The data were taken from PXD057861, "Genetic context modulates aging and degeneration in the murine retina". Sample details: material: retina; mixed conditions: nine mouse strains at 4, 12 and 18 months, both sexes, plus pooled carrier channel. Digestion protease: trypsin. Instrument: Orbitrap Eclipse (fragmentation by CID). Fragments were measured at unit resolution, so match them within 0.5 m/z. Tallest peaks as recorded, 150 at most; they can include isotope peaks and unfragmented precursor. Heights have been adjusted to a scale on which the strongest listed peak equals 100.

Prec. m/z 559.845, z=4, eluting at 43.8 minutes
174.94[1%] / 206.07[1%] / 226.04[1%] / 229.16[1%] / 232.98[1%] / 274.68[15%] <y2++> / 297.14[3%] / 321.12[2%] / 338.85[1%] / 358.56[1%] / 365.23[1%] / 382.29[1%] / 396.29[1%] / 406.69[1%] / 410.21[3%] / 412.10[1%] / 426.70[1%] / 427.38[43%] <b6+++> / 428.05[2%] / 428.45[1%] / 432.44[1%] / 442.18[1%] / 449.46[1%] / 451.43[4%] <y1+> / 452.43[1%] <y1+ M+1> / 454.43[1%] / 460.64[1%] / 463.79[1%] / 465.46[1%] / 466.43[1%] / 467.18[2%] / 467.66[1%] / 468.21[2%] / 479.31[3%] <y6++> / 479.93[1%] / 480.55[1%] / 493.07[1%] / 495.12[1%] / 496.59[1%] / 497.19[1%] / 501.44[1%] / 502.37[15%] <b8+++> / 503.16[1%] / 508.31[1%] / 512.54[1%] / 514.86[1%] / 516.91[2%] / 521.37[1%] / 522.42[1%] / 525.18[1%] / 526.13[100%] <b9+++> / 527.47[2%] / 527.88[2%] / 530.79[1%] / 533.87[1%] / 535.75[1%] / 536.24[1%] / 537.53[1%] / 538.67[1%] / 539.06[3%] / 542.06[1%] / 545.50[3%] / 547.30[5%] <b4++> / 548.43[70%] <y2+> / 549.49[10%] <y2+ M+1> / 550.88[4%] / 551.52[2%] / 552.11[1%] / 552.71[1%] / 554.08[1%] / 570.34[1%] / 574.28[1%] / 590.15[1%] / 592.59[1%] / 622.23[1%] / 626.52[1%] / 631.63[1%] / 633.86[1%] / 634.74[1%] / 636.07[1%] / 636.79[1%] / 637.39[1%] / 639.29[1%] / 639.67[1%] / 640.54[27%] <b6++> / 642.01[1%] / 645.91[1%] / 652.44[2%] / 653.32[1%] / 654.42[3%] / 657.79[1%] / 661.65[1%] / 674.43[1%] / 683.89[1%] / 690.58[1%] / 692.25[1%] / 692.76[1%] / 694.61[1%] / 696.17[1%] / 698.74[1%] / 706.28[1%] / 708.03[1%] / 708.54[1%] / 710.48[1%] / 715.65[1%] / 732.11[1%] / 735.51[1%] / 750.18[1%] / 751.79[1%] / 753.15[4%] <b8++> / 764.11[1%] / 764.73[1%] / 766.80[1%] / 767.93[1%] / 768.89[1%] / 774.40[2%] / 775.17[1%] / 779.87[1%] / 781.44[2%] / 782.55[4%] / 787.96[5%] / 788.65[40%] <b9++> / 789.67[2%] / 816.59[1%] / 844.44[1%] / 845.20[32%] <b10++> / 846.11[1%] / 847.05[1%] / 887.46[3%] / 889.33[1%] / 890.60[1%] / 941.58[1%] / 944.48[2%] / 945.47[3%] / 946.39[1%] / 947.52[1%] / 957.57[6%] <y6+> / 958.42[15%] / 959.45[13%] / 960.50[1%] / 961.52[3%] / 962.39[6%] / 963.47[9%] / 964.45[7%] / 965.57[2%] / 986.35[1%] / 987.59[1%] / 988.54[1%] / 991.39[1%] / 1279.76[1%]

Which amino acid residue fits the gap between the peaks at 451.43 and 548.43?
That is a gap of 97.00, so it matches proline (P) (residue mass 97.05).

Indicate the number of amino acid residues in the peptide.
12 residues long.

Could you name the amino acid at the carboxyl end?
K, that is, lysine.

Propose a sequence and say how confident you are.
#1 (+304.21)-RK(+304.21)AEADPQAIPK(+304.21), 99%

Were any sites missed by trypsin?
2: after R1 and K2.

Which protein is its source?
Methyl-CpG-binding protein 2 (Mecp2, Q9Z2D6), residues 255 to 266.

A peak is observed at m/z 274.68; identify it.
m/z 274.68: y2++, the last 2 residues (PK), charge 2+.